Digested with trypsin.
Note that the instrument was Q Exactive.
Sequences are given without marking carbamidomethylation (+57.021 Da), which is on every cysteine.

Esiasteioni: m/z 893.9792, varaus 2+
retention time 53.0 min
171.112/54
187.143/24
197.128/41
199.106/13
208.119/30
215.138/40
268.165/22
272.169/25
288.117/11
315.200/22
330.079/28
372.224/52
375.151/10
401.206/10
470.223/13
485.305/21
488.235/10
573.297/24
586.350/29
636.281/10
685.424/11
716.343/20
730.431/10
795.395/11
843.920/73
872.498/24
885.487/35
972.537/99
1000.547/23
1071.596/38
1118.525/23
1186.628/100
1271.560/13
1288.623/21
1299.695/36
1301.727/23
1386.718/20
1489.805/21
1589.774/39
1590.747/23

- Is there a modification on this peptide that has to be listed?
  The answer is no.

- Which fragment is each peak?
  315.200 → y_3 +PAK
372.224 → y_4 +G
485.305 → y_5 +L
586.350 → y_6 +T
685.424 → y_7 +V
885.487 → y_9 +AE
972.537 → y_10 +S
1071.596 → y_11 +V
1186.628 → y_12 +D
1299.695 → y_13 +I
1386.718 → y_14 +S
215.138 → b_2 +LT
401.206 → b_4 +AD
488.235 → b_5 +S
716.343 → b_7 +ID
197.128 → b_2-18
268.165 → b_3-18
470.223 → b_5-18
187.143 → a_2
171.112 → LG internal
288.117 → TAD internal
375.151 → TADS internal

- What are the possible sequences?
  1) LTADSIDVSAEVTLGPAK	high, 99%

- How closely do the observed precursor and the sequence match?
  Calculated m/z 893.9753 implies an error of +4.4 ppm.

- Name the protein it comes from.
  Osmotically inducible protein OsmC (RAM_14980, A0A9R0U868), residues 73 to 90.

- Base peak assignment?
  The signal at m/z 1186.628 is annotated y_12: the last 12 residues (DVSAEVTLGPAK), charge 1+.

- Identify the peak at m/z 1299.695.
  m/z 1299.695 represents y_13, namely the last 13 residues (IDVSAEVTLGPAK), charge 1+.